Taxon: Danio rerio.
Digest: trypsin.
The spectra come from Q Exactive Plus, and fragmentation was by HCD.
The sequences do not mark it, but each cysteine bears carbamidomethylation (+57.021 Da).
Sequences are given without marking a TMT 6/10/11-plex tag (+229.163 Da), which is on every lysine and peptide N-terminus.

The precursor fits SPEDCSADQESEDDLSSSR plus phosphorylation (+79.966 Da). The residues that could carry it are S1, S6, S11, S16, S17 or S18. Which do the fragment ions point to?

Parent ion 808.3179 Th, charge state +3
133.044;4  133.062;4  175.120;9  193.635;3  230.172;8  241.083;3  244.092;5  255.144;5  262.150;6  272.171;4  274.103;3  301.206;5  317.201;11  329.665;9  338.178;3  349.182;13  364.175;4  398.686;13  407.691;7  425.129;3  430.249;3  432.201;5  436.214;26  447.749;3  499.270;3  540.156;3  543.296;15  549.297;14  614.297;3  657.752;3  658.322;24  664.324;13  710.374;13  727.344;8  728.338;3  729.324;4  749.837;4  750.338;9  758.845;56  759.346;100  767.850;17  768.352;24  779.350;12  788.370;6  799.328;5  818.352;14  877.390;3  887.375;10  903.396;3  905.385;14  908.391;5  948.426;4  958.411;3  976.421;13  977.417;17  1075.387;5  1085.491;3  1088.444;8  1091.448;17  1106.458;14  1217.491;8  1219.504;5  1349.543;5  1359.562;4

The fragment evidence, b6 at 905.385, b7 at 976.421 and b8 at 1091.448, agrees with S11 but not with S6. y4 at 436.214, y5 at 549.297 and y6 at 664.324 can be explained by S11 but not by S16. The ions y4 at 436.214, y5 at 549.297 and y6 at 664.324 fit S11 and not S17. Position of the modification: S11. Written out: SPEDCSADQES(+79.97)EDDLSSSR.

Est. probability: 99%
Matched peaks: [(175.120, "y1"), (262.150, "y2"), (349.182, "y3"), (436.214, "y4"), (549.297, "y5"), (664.324, "y6"), (779.350, "y7"), (908.391, "y8"), (1075.387, "y9"), (317.201, "b1"), (543.296, "b3"), (658.322, "b4"), (818.352, "b5"), (905.385, "b6"), (976.421, "b7"), (1091.448, "b8"), (1219.504, "b9"), (977.417, "y9-H3PO4"), (1106.458, "y10-H3PO4"), (1349.543, "y12-H3PO4"), (887.375, "b6-H2O"), (958.411, "b7-H2O"), (877.390, "a6"), (948.426, "a7"), (244.092, "int. DQ"), (274.103, "int. SAD"), (133.044, "C(cam) immonium"), (230.172, "tag ion")]